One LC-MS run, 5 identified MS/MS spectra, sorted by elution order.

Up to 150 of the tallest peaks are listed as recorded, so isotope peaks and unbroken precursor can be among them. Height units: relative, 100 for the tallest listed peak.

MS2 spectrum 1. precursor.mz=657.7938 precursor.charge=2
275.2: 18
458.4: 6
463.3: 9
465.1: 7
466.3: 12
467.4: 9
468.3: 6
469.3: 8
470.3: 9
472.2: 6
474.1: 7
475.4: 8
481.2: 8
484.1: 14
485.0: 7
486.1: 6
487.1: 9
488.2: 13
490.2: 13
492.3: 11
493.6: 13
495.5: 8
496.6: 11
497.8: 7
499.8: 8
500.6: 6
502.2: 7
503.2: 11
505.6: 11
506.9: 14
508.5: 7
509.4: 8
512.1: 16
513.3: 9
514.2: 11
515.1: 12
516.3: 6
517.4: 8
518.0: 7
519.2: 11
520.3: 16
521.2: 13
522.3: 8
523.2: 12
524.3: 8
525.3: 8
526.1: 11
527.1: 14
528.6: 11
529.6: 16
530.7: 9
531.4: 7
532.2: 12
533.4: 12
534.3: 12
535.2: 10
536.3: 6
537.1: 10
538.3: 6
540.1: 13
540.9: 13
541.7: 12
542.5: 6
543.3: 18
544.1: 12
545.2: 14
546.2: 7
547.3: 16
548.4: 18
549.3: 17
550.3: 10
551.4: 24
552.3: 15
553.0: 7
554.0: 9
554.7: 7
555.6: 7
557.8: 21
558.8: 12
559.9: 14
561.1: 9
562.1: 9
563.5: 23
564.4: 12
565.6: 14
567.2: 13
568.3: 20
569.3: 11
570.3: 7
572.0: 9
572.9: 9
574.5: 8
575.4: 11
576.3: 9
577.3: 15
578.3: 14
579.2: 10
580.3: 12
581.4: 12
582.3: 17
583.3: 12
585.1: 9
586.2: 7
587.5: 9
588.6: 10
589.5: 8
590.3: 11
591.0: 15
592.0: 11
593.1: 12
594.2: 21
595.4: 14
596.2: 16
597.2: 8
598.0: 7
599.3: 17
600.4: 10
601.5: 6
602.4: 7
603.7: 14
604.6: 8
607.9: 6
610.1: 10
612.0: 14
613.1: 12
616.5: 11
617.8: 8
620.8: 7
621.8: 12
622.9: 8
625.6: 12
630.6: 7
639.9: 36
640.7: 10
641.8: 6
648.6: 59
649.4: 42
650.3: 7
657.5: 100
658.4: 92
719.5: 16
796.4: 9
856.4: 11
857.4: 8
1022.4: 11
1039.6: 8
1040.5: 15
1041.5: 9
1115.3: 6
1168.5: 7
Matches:
  EAEQ[+0.9840]HAEEDKK [0.95]
Mass error: -0.4 ppm
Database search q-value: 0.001
Peak annotations: y2 = 275.2, y9²⁺ = 557.8, b5 = 596.2, b5 iso1 = 597.2, y6 = 719.5, b7 = 796.4, y7 = 856.4, b9 = 1040.5, b9 iso1 = 1041.5, b10 = 1168.5

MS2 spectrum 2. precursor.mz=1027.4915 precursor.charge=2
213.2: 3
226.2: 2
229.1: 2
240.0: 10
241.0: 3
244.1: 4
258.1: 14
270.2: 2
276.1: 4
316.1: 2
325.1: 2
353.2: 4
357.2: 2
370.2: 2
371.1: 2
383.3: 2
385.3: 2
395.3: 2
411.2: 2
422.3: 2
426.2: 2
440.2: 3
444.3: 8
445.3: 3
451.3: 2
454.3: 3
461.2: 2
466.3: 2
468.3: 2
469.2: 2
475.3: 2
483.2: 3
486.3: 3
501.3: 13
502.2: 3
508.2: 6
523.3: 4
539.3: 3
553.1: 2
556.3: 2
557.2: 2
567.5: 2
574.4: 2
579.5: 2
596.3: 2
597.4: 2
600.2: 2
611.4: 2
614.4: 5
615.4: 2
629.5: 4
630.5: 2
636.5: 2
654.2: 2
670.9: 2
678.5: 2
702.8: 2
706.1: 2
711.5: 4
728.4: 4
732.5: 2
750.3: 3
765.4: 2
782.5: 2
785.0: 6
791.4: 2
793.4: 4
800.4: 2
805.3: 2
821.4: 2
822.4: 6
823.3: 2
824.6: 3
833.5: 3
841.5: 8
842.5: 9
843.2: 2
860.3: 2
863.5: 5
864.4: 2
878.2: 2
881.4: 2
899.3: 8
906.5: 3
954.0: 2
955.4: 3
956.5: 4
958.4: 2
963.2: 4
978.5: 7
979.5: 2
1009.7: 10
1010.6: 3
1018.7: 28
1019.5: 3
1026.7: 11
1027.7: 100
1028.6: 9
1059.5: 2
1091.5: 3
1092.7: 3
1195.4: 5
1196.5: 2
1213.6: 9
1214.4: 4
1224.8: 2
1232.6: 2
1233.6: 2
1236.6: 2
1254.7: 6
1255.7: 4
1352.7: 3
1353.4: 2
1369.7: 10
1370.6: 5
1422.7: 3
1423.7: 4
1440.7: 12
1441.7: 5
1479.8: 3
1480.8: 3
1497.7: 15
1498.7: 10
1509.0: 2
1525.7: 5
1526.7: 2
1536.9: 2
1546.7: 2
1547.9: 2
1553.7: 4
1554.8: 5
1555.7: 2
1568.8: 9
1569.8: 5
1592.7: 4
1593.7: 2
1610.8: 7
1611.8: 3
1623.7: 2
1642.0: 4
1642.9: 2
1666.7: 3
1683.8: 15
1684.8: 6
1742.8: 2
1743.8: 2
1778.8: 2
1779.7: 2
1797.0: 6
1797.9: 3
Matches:
  EQLDAGADYLDLNIGPAEK with a sodium ion in place of a proton (+21.982 Da) (unlocalised) [0.90]
Peak annotations: b2-H2O = 240.0, b2 = 258.1, y2 = 276.1, b3-H2O = 353.2, b3 = 371.1, y4-H2O = 426.2, y4 = 444.3, y4 iso1 = 445.3, b4-H2O = 468.3, b4 = 486.3, y5 = 501.3, y5 iso1 = 502.2, b5-H2O = 539.3, b5 = 557.2, y7 = 728.4, y15²⁺ = 785.0, b8 = 800.4, y8 = 841.5, y16²⁺ = 842.5, y18²⁺ = 963.2, y9 = 978.5, y9 iso1 = 979.5, precursor-H2O²⁺ = 1018.7, b10-NH3 = 1059.5, y10 = 1091.5, b11 = 1213.6, b11 iso1 = 1214.4, y11 = 1254.7, y11 iso1 = 1255.7, y12-NH3 = 1352.7, y12 = 1369.7, y12 iso1 = 1370.6, y13-NH3 = 1423.7, y13 = 1440.7, y13 iso1 = 1441.7, y14 = 1497.7, y14 iso1 = 1498.7, a14 = 1525.7, b14 = 1553.7, y15 = 1568.8, y15 iso1 = 1569.8, b15 = 1610.8, b15 iso1 = 1611.8, y16 = 1683.8, y16 iso1 = 1684.8, y17 = 1797.0, y17 iso1 = 1797.9

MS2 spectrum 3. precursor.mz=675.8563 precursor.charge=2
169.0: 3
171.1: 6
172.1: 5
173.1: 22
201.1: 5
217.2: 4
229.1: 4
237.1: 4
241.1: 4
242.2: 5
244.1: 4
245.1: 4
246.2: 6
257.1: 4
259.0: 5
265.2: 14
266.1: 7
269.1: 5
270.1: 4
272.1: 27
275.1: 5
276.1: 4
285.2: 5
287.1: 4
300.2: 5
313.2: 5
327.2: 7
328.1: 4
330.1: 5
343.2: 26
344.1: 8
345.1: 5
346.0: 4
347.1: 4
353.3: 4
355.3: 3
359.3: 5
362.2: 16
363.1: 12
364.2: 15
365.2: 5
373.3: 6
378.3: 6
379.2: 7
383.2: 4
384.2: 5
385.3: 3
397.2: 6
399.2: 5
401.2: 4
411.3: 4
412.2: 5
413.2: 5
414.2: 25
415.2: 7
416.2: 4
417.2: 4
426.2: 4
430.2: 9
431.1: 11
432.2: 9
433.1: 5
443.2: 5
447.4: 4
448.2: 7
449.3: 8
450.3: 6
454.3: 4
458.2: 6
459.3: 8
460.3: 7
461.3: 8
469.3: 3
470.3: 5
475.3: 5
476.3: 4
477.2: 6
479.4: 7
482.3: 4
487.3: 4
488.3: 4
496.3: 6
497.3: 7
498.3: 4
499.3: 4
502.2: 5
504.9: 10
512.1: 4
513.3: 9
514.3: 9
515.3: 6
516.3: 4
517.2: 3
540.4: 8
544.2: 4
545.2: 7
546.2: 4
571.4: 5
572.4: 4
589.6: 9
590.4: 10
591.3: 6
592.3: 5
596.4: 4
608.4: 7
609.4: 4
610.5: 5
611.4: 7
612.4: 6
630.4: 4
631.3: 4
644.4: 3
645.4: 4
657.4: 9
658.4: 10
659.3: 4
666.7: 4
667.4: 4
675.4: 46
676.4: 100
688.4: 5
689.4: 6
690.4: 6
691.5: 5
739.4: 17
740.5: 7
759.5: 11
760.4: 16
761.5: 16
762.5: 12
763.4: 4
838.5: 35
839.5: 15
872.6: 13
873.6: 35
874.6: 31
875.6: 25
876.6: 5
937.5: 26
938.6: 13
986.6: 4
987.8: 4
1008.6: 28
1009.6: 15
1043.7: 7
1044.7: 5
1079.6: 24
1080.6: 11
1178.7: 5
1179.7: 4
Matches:
  [+43.0058]-EVAAVVMEGFKK [0.90]
Mass error: -2.4 ppm
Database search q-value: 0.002
Peak annotations: b1 = 173.1, a2 = 244.1, b2 = 272.1, y2 = 275.1, b3 = 343.2, b4 = 414.2, b4 iso1 = 415.2, y4-H2O = 461.3, y4 = 479.4, b5 = 513.3, y5 = 608.4, y6 = 739.4, y6 iso1 = 740.5, y7 = 838.5, y7 iso1 = 839.5, b8 = 872.6, y8 = 937.5, y8 iso1 = 938.6, y9 = 1008.6, y9 iso1 = 1009.6, y10 = 1079.6, y10 iso1 = 1080.6, y11 = 1178.7, y11 iso1 = 1179.7

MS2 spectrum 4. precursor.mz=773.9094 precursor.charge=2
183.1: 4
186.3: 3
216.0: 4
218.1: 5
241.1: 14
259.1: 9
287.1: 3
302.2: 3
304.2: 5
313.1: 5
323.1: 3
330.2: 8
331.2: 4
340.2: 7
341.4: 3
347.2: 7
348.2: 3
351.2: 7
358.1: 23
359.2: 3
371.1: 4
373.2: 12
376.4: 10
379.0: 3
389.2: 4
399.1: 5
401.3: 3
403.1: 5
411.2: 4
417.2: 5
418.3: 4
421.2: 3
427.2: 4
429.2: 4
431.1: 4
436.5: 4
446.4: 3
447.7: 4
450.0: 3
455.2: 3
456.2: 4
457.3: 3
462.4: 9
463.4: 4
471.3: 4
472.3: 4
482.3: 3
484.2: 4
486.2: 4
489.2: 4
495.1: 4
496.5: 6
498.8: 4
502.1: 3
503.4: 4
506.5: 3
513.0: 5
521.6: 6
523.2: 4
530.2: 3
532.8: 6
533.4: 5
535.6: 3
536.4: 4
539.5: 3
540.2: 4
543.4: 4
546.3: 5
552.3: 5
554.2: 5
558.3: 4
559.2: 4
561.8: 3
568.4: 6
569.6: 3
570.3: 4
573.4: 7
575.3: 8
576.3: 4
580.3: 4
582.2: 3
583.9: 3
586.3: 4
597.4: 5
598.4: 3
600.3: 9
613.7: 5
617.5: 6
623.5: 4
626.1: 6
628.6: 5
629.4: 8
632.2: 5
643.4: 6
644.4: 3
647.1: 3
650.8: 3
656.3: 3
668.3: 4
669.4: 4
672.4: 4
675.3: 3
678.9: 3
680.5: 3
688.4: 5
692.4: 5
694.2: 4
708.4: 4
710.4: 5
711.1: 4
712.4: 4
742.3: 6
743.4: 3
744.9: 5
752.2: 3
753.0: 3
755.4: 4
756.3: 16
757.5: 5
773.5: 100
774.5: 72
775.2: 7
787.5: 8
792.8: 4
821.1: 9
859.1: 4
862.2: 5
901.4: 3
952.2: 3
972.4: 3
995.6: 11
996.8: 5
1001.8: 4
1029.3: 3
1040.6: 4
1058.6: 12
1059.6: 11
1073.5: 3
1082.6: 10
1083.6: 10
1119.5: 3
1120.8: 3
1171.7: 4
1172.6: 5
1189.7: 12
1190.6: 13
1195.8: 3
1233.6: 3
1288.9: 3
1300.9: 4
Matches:
  [+43.0058]-TNVMGTLVLLDEAK [0.90]
Mass error: -1.9 ppm
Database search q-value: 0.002
Peak annotations: y2 = 218.1, b2-H2O = 241.1, b2 = 259.1, a3 = 330.2, b3-H2O = 340.2, y3 = 347.2, b3 = 358.1, b3 iso1 = 359.2, y4 = 462.4, y4 iso1 = 463.4, b4 = 489.2, b5 = 546.3, y5-NH3 = 558.3, y5 = 575.3, y5 iso1 = 576.3, y6 = 688.4, y7 = 787.5, b9 = 972.4, y10 = 1058.6, y11-H2O = 1171.7, y11 = 1189.7

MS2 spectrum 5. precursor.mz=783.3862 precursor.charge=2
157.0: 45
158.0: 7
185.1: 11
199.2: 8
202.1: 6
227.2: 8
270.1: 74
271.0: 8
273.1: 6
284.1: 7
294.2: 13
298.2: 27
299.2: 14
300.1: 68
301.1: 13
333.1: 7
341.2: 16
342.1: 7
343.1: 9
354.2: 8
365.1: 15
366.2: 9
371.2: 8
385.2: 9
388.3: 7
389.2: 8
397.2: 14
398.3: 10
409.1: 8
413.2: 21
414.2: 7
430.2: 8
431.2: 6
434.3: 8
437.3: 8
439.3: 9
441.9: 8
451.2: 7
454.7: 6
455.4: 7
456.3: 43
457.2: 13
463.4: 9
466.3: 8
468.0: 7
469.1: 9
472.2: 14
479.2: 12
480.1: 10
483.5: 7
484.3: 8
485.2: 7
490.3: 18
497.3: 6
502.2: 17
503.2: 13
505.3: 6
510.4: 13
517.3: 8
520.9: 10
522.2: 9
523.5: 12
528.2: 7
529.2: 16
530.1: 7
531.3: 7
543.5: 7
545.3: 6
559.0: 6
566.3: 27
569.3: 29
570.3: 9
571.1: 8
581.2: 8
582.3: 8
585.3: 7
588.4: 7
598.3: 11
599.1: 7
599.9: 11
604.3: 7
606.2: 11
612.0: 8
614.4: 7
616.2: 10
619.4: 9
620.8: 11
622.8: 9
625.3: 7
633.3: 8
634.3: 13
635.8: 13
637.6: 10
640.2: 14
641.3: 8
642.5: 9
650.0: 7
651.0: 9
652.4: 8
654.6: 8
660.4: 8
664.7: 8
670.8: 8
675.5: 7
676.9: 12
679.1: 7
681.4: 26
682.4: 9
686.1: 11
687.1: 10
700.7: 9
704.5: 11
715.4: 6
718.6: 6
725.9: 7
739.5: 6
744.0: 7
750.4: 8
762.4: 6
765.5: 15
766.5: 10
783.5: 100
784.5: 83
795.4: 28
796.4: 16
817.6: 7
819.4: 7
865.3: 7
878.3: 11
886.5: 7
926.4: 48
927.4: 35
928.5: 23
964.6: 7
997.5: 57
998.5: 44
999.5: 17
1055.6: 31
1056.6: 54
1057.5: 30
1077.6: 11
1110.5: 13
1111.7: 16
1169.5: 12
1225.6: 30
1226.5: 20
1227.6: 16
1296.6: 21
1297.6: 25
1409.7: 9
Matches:
  [+43.0058]-ILADLAMNDSNAFK [0.90]
Mass error: +1.5 ppm
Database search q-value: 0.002
Peak annotations: b1 = 157.0, b2 = 270.1, y2 = 294.2, b3 = 341.2, b4 = 456.3, b4 iso1 = 457.2, y4 = 479.2, y5 = 566.3, b5 = 569.3, b5 iso1 = 570.3, y6 = 681.4, y6 iso1 = 682.4, y7 = 795.4, y7 iso1 = 796.4, y8 = 926.4, y8 iso1 = 927.4, y9 = 997.5, y9 iso1 = 998.5, y10 = 1110.5, y11 = 1225.6, y11 iso1 = 1226.5, y12 = 1296.6, y13 = 1409.7

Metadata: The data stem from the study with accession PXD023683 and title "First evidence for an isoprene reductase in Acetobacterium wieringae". Recorded for this sample: organism: enrichment culture (Acetobacterium wieringae and Comamonas sp.); material: cells; medium: H2/bicarbonate minimal medium; treatment: no isoprene; time: 10 days. Digested with trypsin. Fragmentation was carried out by HCD, with Orbitrap Fusion Lumos as the instrument. Expect fragment mass errors of up to 0.5 m/z.